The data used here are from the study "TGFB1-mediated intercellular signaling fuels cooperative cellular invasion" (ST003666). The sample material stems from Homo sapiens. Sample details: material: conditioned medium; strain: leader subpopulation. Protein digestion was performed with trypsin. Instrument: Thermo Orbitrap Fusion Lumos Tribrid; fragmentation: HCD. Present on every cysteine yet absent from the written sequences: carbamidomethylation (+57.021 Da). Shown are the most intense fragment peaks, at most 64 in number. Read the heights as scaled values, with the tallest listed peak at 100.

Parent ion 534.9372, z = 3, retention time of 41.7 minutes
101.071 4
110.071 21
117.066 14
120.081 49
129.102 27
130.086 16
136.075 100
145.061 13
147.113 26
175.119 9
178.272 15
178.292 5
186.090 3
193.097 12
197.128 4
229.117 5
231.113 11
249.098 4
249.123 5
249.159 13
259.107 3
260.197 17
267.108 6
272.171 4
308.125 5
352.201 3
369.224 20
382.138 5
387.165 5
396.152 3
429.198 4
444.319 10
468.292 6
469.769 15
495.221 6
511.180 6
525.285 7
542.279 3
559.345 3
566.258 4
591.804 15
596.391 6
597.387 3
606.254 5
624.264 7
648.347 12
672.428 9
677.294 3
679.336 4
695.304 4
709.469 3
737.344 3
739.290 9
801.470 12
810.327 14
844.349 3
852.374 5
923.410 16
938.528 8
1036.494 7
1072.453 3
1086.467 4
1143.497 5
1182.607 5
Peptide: SGYIDEHELDALLK 99%
Calculated mass: 1601.7937 Da
Explained intensity: 57%
Cleavages seen: 10 of 13
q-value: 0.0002
Protein match: Calretinin (CALB2, P22676)
Taxon: Homo sapiens
Precursor neutral mass: 1601.790 Da
Stretches of unproven order: S1-G2, D5-E6, A11-L12
Marked peaks: 147.113 [y1], 260.197 [y2], 444.319 [y4], 559.345 [y5], 672.428 [y6], 801.470 [y7], 938.528 [y8], 469.769 [y8++], 1182.607 [y10], 591.804 [y10++], 648.347 [y11++], 145.061 [b2], 308.125 [b3], 129.102 [y1-H2O], 130.086 [y1-NH3], 525.285 [y9-H2O++], 117.066 [a2], 229.117 [int(ID)], 249.098 [int(EH-H2O)], 267.108 [int(EH)], 382.138 [int(DEH)], 396.152 [int(EHE)], 429.198 [int(ELDA)], 495.221 [int(IDEH)], 511.180 [int(DEHE)], 110.071 [H immonium], 136.075 [Y immonium]